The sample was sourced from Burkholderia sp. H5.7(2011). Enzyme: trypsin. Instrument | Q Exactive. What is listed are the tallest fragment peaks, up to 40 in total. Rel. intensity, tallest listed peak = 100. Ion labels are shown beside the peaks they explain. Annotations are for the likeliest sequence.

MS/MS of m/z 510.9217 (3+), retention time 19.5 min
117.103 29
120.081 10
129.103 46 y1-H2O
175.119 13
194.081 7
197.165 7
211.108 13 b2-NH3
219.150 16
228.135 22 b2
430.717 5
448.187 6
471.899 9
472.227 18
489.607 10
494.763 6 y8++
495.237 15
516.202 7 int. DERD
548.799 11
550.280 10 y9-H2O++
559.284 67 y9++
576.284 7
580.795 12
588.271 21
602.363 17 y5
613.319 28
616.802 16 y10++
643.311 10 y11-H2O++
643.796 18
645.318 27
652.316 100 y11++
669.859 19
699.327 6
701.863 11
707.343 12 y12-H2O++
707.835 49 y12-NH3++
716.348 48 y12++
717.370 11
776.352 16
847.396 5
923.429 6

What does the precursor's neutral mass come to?
1529.743 Da, the result of (m/z minus 1.00728) times 3.

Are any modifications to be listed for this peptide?
No, none.

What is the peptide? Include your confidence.
VQADERDDGLREK [very high, 99%]

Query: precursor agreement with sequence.
The m/z should be 510.9217 in theory, so the error is -0.1 ppm.

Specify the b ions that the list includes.
b2.